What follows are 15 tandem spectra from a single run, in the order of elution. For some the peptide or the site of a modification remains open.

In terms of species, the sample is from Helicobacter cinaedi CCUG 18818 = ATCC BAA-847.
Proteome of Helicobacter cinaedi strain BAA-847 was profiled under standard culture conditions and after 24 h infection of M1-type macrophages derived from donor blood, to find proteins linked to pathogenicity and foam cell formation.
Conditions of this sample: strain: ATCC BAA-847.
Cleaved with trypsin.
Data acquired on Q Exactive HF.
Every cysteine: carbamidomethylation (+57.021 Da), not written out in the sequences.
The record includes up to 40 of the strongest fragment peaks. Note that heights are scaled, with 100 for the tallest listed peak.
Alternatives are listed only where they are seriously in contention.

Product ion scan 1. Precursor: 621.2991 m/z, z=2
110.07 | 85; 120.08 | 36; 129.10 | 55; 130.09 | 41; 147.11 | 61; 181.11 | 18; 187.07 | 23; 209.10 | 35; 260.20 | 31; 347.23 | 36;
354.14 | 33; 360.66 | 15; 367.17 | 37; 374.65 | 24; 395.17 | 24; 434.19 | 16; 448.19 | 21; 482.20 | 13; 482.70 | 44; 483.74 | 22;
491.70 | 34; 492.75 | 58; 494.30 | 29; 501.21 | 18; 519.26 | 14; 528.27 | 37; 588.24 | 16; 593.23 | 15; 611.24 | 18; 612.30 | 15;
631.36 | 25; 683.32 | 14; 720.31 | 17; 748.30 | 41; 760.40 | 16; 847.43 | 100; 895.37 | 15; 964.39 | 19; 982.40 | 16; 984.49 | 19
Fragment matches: 110.07 immonium H, 120.08 immonium F, 129.10 y1-H2O, 130.09 y1-NH3, 147.11 y1, 181.11 int(AH-CO), 187.07 b2, 209.10 int(AH), 260.20 y2, 347.23 y3, 354.14 int(HSE), 367.17 a4, 374.65 b7(2+), 395.17 b4, 448.19 b8(2+), 482.20 b5, 482.70 b9-H2O(2+), 483.74 y8-H2O(2+), 491.70 b9(2+), 492.75 y8(2+), 494.30 y4, 501.21 int(SEHF), 519.26 y9-H2O(2+), 528.27 y9(2+), 593.23 b6-H2O, 611.24 b6, 631.36 y5, 720.31 a7, 748.30 b7, 760.40 y6, 847.43 y7, 895.37 b8, 964.39 b9-H2O, 982.40 b9, 984.49 y8
Ranked matches:
1) ADAHSEHFSLK | high, 99%
Monoisotopic mass: 1240.5836 Da | Bond coverage: 9 of 10 | Protein match: Large ribosomal subunit protein uL10 (rplJ, A0AAI8MNP3) | Protein positions: 95-105

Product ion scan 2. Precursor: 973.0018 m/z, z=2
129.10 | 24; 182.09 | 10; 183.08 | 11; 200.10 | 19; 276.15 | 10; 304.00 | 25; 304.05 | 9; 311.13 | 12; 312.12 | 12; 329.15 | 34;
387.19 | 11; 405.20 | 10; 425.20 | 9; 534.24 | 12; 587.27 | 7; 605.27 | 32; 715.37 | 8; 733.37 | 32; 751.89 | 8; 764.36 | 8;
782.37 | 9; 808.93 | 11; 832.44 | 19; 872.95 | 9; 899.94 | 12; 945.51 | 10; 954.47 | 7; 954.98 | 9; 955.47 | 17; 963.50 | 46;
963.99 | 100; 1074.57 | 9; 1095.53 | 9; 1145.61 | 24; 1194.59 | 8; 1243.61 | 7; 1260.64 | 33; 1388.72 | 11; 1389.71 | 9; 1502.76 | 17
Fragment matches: 129.10 y1-H2O, 182.09 b2-H2O, 183.08 b2-NH3, 200.10 b2, 276.15 y2, 311.13 b3-H2O, 312.12 b3-NH3, 329.15 b3, 387.19 y3-H2O, 405.20 y3, 425.20 b4-NH3, 534.24 y4, 587.27 y5-H2O, 605.27 y5, 715.37 y6-H2O, 733.37 y6, 751.89 y13(2+), 782.37 b7-NH3, 832.44 y7, 872.95 y15(2+), 945.51 y8, 963.50 precursor-H2O(2+), 963.99 precursor-NH3(2+), 1074.57 y9, 1095.53 b10-NH3, 1145.61 y10, 1194.59 b11-NH3, 1243.61 y11-NH3, 1260.64 y11, 1388.72 y12, 1502.76 y13
Ranked matches:
1) QAEINKDAEIVKAEEEK picked at isotope +1 | high, 99%
Monoisotopic mass: 1942.9848 Da | Bond coverage: 14 of 16

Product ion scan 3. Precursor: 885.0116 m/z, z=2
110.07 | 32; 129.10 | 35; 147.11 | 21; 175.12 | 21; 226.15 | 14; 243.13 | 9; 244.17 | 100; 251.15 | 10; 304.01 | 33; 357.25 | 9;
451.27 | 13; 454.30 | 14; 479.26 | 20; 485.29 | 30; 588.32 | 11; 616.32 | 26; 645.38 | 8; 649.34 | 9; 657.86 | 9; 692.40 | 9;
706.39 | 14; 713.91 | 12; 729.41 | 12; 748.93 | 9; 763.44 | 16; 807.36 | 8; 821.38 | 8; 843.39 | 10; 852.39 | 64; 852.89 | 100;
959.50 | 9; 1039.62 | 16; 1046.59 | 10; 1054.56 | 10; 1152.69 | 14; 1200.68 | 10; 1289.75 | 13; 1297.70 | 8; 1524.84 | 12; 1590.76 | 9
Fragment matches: 110.07 immonium H, 129.10 y1-H2O, 147.11 y1, 226.15 y2-H2O, 243.13 b2, 244.17 y2, 251.15 int(HI), 357.25 y3, 451.27 a4, 454.30 y4, 479.26 b4, 588.32 a5, 616.32 b5, 645.38 y11(2+), 649.34 b11-NH3(2+), 657.86 b11(2+), 706.39 b12(2+), 713.91 y12(2+), 729.41 b6, 763.44 y13(2+), 959.50 b8, 1039.62 y9, 1054.56 b9-H2O, 1152.69 y10, 1200.68 b10, 1289.75 y11, 1297.70 b11-NH3, 1524.84 b13
Ranked matches:
1) IEVHHIETIKNPLPK picked at isotope +1 | high, 99%
Monoisotopic mass: 1767.0043 Da | Bond coverage: 11 of 14

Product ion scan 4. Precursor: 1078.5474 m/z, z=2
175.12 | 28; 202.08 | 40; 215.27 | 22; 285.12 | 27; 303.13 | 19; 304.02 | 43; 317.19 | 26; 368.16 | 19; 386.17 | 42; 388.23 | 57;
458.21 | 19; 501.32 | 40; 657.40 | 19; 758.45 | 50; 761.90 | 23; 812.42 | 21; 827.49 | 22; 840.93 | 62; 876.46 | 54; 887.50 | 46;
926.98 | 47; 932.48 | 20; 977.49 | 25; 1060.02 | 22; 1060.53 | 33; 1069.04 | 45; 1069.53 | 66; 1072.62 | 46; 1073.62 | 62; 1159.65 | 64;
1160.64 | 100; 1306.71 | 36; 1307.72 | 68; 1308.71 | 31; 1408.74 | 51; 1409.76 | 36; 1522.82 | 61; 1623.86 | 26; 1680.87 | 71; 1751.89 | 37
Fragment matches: 175.12 y1, 202.08 b2, 285.12 b3-H2O, 303.13 b3, 317.19 y3, 386.17 b4-H2O, 388.23 y4, 501.32 y5, 657.40 y7, 758.45 y8, 761.90 y15(2+), 812.42 y16(2+), 840.93 y17(2+), 876.46 y18(2+), 887.50 y9, 926.98 y19(2+), 977.49 y20(2+), 1069.04 precursor-H2O(2+), 1069.53 precursor-NH3(2+), 1072.62 y11, 1073.62 y11+i, 1159.65 y12, 1160.64 y12+i, 1306.71 y13, 1623.86 y16, 1680.87 y17, 1751.89 y18
Ranked matches:
1) SNTTAGTN(+0.98)TFSGKETGVIAAAR picked at isotope +1 | fairly high, 90%
Monoisotopic mass: 2154.0553 Da | Bond coverage: 16 of 21 | Protein match: Outer membrane protein (HCBAA847_1133, A0AAI8QH29) | Protein positions: 363-384

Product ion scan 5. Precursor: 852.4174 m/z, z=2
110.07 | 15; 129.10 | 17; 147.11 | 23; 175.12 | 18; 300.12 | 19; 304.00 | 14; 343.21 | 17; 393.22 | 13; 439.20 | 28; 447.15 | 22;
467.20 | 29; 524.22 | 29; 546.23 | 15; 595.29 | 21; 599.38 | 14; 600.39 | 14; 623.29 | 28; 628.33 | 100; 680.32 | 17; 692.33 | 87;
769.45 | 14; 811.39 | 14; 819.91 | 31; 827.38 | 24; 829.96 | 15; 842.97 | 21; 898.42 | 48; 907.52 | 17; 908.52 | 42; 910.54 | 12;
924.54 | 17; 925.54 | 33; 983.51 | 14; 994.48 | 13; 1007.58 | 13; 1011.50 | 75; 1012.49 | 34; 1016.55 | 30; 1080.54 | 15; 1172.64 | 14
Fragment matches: 110.07 immonium H, 129.10 y1-H2O, 147.11 y1, 300.12 int(PSD), 393.22 y3, 439.20 a5, 447.15 int(PSDM(+15.99)), 467.20 b5, 524.22 b6, 546.23 int(PSDM(+15.99)V), 595.29 a7, 623.29 b7, 628.33 y6-CH4SO, 680.32 b8, 692.33 y6, 819.91 precursor-CH4SO(2+), 827.38 b9, 898.42 b10, 983.51 a11, 994.48 b11-NH3, 1011.50 b11, 1016.55 y10-CH4SO, 1080.54 y10, 1172.64 y12-CH4SO
Ranked matches:
1) TGGNHGVGFAIPSDM(+15.99)VK picked at isotope +1 | high, 99%
Monoisotopic mass: 1701.8145 Da | Bond coverage: 9 of 16 | Protein match: Serine protease Do (htrA, A0AAI8QHA8) | Protein positions: 247-263

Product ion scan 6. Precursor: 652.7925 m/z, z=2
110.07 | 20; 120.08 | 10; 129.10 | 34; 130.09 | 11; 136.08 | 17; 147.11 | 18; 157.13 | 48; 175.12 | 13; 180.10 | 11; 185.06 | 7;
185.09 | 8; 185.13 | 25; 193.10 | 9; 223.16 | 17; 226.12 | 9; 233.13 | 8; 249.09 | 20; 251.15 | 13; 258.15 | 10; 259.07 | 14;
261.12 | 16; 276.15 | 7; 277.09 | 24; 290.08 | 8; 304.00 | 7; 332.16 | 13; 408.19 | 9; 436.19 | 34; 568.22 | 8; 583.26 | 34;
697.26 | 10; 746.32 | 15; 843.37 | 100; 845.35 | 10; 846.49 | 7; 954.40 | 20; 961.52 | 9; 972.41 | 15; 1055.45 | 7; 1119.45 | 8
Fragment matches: 120.08 immonium F, 129.10 y1-H2O, 130.09 y1-NH3, 136.08 immonium Y, 147.11 y1, 157.13 a2, 185.13 b2, 233.13 int(PY-CO), 249.09 int(M(+15.99)E-CO), 258.15 y2-H2O, 259.07 int(M(+15.99)E-H2O), 261.12 int(PY), 276.15 y2, 277.09 int(M(+15.99)E), 290.08 int(CE), 332.16 b3, 408.19 int(PYF), 436.19 y3, 583.26 y4, 697.26 int(PYFCE), 746.32 y5, 843.37 y6, 954.40 y7-H2O, 972.41 y7, 1055.45 y8-CH4SO, 1119.45 y8
Ranked matches:
1) ALM(+15.99)EPYFCEK picked at isotope +1 | high, 99%
Monoisotopic mass: 1302.5624 Da | Bond coverage: 8 of 9 | Protein match: cysteine desulfurase (nifS, A0AAI8QG93) | Protein positions: 20-29

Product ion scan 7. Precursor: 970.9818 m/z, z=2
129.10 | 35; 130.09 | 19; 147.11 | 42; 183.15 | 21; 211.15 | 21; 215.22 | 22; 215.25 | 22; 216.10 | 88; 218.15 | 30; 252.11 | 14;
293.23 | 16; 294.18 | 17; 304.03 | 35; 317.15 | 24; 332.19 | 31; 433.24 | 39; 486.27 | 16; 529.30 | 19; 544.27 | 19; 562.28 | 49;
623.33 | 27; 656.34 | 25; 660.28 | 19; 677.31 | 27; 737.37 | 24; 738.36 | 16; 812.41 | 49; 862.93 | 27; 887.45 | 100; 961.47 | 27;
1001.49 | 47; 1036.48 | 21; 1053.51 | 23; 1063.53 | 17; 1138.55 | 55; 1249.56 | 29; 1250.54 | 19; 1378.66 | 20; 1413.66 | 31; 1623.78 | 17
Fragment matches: 129.10 y1-H2O, 130.09 y1-NH3, 147.11 y1, 183.15 int(PL-CO), 211.15 int(PL), 216.10 b2, 218.15 y2, 252.11 int(HN), 317.15 b3, 332.19 y3, 433.24 y4, 486.27 int(PLFQ), 544.27 y5-H2O, 562.28 y5, 623.33 b11-H2O(2+), 656.34 b6-H2O, 660.28 y6-NH3, 677.31 y6, 737.37 int(PLFQHN), 812.41 y14(2+), 862.93 y15(2+), 887.45 y8, 961.47 precursor-H2O(2+), 1001.49 y9, 1036.48 b9-NH3, 1053.51 b9, 1138.55 y10, 1413.66 y12
Ranked matches:
1) TNTPLFQHNPLDETNAK picked at isotope +1 | high, 99%
Monoisotopic mass: 1938.9436 Da | Bond coverage: 12 of 16 | Protein match: Motility accessory factor (HCBAA847_1111, A0AAI8MMJ0) | Protein positions: 50-66

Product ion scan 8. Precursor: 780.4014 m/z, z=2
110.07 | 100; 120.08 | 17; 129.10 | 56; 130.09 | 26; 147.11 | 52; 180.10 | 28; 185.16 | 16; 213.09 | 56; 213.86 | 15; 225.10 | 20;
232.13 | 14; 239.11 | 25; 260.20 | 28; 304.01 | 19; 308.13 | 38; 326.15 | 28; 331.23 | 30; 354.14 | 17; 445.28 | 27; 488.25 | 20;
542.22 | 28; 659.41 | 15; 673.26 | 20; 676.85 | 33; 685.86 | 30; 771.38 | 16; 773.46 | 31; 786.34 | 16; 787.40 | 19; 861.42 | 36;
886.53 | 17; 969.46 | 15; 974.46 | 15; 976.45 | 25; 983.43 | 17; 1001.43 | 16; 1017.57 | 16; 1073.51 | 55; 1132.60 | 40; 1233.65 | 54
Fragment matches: 110.07 immonium H, 129.10 y1-H2O, 130.09 y1-NH3, 147.11 y1, 225.10 int(SH), 239.11 int(HT), 260.20 y2, 308.13 b3-H2O, 326.15 b3, 331.23 y3, 354.14 int(HTD), 445.28 y4, 542.22 b5, 659.41 y6, 673.26 b6, 676.85 y12-H2O(2+), 685.86 y12(2+), 771.38 precursor-NH3(2+), 786.34 b7, 886.53 y8, 983.43 b9-H2O, 1001.43 b9, 1017.57 y9, 1132.60 y10, 1233.65 y11
Ranked matches:
1) TSHTDMINTLNALK picked at isotope +1 | high, 99%
Monoisotopic mass: 1557.7821 Da | Bond coverage: 12 of 13

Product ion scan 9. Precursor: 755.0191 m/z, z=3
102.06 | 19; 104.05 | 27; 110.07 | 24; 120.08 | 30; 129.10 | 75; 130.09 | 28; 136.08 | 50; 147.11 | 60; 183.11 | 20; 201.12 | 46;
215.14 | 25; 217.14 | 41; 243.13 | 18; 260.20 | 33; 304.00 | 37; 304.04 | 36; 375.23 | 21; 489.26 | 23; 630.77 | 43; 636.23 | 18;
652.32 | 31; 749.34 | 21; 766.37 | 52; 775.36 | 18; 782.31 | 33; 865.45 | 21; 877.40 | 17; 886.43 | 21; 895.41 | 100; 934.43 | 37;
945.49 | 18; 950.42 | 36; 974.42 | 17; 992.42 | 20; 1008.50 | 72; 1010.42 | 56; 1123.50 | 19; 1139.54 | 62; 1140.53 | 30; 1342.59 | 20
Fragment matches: 102.06 a1, 104.05 immonium M, 129.10 y1-H2O, 130.09 y1-NH3, 136.08 immonium Y, 147.11 y1, 201.12 a2, 215.14 int(LE-CO), 243.13 int(LE), 260.20 y2, 375.23 y3, 489.26 y4, 652.32 y5, 749.34 y6-NH3, 766.37 y6, 775.36 b7-H2O, 877.40 y7-H2O, 895.41 y7, 992.42 b9-H2O, 1008.50 y8, 1010.42 b9, 1123.50 b10, 1139.54 y9
Ranked matches:
1) EVSKGYECGIMLENYNDIK picked at isotope +1 | high, 99%
Monoisotopic mass: 2261.0344 Da | Bond coverage: 10 of 18 | Protein match: Translation initiation factor IF-2 (infB, A0AAI8MKP0) | Protein positions: 847-865

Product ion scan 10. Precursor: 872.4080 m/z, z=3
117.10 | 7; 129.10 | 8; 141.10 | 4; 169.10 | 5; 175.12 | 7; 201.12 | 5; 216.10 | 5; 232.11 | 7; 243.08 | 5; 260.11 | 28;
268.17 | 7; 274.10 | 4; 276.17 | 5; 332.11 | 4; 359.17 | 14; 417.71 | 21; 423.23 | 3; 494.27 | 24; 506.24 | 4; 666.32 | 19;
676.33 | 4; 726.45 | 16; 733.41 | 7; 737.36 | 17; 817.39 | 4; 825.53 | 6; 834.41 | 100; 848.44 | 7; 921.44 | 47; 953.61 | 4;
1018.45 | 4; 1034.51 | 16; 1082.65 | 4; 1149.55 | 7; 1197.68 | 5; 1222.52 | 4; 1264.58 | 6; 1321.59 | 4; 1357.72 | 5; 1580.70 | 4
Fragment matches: 141.10 int(PA-CO), 169.10 int(PA), 175.12 y1, 201.12 int(LS), 216.10 int(TN), 232.11 a2, 260.11 b2, 276.17 y2, 332.11 int(TDD), 359.17 b3, 417.71 y8(2+), 423.23 y3, 494.27 y4, 506.24 b4, 666.32 y6, 733.41 b6, 737.36 y7, 817.39 y8-NH3, 834.41 y8, 848.44 b7, 921.44 y9, 1149.55 y11, 1264.58 y12, 1580.70 b14
Ranked matches:
1) VCVFKVDGETNTDDLSPAGDAFTR picked at isotope +1 | high, 98%
Monoisotopic mass: 2613.2017 Da | Bond coverage: 16 of 23 | Protein match: Aconitate hydratase B (acnB, A0AAI8QH17) | Protein positions: 176-199

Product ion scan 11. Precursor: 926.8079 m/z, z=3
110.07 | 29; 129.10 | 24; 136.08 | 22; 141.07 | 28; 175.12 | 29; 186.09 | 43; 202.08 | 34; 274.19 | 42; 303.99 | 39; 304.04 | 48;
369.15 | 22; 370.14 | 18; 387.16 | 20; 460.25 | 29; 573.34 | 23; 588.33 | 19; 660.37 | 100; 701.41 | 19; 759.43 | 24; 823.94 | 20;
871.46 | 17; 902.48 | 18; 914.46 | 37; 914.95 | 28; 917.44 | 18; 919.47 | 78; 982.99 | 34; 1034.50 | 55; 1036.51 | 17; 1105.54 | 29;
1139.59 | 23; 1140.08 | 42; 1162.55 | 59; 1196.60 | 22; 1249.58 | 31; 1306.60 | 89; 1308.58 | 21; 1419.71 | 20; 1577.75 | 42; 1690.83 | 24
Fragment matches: 110.07 immonium H, 175.12 y1, 186.09 b2, 202.08 int(NS), 274.19 y2, 369.15 b4-H2O, 370.14 b4-NH3, 387.16 b4, 460.25 y4, 573.34 y5, 660.37 y6, 759.43 y7, 914.46 y18(2+), 919.47 y8, 982.99 y19(2+), 1034.50 y9, 1105.54 y10, 1139.59 y22(2+), 1162.55 y11, 1249.58 y12, 1306.60 y13, 1419.71 y14, 1577.75 y16, 1690.83 y17
Ranked matches:
1) ANSNLSIIHHLGTLGSGADCVSIGEVR picked at isotope +1 | high, 99%
Monoisotopic mass: 2776.3926 Da | Bond coverage: 20 of 26 | Protein match: Diaminopimelate decarboxylase (lysA, A0AAI8MMP0) | Protein positions: 49-75

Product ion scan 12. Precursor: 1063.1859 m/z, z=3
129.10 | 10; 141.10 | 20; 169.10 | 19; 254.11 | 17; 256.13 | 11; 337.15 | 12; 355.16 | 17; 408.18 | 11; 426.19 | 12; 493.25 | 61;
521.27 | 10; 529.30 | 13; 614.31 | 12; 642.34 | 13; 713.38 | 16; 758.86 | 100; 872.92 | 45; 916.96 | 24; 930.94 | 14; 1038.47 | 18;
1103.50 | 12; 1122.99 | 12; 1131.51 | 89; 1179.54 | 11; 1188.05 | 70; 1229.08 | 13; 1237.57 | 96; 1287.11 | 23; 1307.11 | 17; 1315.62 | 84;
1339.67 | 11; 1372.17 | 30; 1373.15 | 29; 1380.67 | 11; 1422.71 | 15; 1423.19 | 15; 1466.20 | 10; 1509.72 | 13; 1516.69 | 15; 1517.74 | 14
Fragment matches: 141.10 a2, 169.10 b2, 256.13 b3, 426.19 b5-H2O, 493.25 y4, 614.31 b7, 713.38 b8, 758.86 y13(2+), 872.92 y15(2+), 1038.47 y18(2+), 1122.99 y20-NH3(2+), 1131.51 y20(2+), 1179.54 y21-NH3(2+), 1188.05 y21(2+), 1229.08 y22-NH3(2+), 1237.57 y22(2+), 1287.11 y23(2+), 1307.11 y24-NH3(2+), 1315.62 y24(2+), 1372.17 y25(2+), 1422.71 y26(2+), 1466.20 y27(2+), 1509.72 y28(2+)
Ranked matches:
1) APSSTLGVVIGESEDIDGERNTIHTDNFGR picked at isotope +1 | fairly high, 90%
Monoisotopic mass: 3185.5225 Da | Bond coverage: 13 of 29

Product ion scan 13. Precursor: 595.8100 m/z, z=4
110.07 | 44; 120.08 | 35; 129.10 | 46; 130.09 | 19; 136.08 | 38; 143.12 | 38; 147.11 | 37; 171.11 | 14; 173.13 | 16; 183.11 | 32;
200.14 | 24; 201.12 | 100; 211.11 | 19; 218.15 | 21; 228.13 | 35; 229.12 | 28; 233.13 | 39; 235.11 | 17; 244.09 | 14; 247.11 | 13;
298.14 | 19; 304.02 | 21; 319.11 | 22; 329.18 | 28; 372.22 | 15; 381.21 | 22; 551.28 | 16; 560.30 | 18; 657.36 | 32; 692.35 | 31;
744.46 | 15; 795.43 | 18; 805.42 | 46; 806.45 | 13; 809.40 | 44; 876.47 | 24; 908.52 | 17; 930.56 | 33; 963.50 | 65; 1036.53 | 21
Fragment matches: 110.07 immonium H, 129.10 y1-H2O, 130.09 y1-NH3, 136.08 immonium Y, 147.11 y1, 200.14 a2, 201.12 y2-NH3, 211.11 b2-NH3, 218.15 y2, 228.13 b2, 229.12 int(EV), 235.11 int(YA), 244.09 int(NE), 329.18 a3, 381.21 y3, 809.40 y7, 1036.53 y9
Ranked matches:
1) LNESVNLHIWHNIAEVEYAK picked at isotope +1 | fairly high, 90%
Monoisotopic mass: 2378.2019 Da | Bond coverage: 6 of 19 | Protein match: Glycosyl transferase family 1 domain-containing protein (HCBAA847_0145, A0AAI8MKK2) | Protein positions: 50-69

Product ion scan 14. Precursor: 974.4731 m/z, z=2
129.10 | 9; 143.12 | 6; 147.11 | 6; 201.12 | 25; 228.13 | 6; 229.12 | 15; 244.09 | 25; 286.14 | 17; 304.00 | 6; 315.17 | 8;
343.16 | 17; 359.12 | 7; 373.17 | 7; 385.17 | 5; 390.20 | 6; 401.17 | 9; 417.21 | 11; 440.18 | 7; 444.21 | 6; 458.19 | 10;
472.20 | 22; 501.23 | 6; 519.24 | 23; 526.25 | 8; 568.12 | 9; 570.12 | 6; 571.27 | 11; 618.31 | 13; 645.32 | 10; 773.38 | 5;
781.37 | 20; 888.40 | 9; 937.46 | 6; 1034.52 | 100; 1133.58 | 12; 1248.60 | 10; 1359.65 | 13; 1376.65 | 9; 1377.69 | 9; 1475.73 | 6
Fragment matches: 129.10 y1-H2O, 147.11 y1, 201.12 a2, 228.13 int(VQ), 229.12 b2, 244.09 int(QD), 286.14 b3, 343.16 int(VQD), 373.17 y3-NH3, 390.20 y3, 401.17 b4, 417.21 int(PGVY), 444.21 a5, 472.20 b5, 501.23 y4-H2O, 519.24 y4, 571.27 b6, 618.31 y5, 645.32 int(PGVYVE), 781.37 y6, 937.46 y8, 1034.52 y9, 1133.58 y10, 1248.60 y11, 1359.65 y12-NH3, 1376.65 y12, 1475.73 y13
Ranked matches:
1) DIGDAVQDVPGVYVEQDK picked at isotope +1 | high, 99%
Monoisotopic mass: 1945.9269 Da | Bond coverage: 14 of 17

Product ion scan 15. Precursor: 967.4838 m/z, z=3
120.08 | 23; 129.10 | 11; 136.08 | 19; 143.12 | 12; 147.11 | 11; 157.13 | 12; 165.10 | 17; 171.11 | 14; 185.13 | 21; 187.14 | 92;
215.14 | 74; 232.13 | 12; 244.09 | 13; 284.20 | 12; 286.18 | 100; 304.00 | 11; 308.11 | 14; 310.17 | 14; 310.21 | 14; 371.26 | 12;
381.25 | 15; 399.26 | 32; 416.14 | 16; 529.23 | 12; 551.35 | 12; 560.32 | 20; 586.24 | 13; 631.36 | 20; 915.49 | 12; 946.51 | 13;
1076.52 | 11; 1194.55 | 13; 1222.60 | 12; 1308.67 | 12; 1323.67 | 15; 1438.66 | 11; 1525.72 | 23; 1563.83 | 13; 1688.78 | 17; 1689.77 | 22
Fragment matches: 120.08 immonium F, 129.10 y1-H2O, 136.08 immonium Y, 143.12 int(LG-CO), 147.11 y1, 157.13 int(IA-CO), 171.11 int(LG), 185.13 int(IA), 187.14 a2, 215.14 b2, 244.09 int(DQ), 284.20 int(LLG), 286.18 b3, 308.11 int(FC), 310.17 y2, 371.26 a4, 381.25 b4-H2O, 399.26 b4, 416.14 int(GDQD), 551.35 b6-H2O, 560.32 y4, 631.36 y5, 915.49 y8, 1222.60 y10, 1323.67 y11, 1438.66 y12, 1525.72 y13, 1688.78 y14
Ranked matches:
1) TIALLGLGDQDIYSDTFCNGIAHIYK picked at isotope +2 | medium, 80%
2) TIALLGLGDQ(+0.98)DIYSDTFCNGIAHIYK picked at isotope +1 | very low, 20%
A deamidated peptide is hard to tell from a heavier isotope of the unmodified one.
Protein match: Flavodoxin (fldA, A0AAI8MQU1) | Protein positions: 80-105